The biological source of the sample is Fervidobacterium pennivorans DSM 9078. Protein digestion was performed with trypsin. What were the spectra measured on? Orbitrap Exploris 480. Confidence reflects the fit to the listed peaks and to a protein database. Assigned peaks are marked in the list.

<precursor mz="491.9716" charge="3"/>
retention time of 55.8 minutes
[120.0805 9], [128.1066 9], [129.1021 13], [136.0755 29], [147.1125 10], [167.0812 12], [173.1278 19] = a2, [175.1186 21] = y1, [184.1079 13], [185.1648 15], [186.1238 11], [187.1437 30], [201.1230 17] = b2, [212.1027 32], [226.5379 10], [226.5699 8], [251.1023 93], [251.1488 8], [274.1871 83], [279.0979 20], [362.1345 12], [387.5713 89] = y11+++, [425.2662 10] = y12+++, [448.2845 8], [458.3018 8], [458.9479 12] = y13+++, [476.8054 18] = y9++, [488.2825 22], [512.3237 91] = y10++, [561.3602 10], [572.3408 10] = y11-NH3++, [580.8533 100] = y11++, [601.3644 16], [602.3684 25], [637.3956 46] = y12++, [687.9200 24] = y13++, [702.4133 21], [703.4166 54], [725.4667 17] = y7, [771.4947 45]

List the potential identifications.
VTIHAARPGILIGR [99%]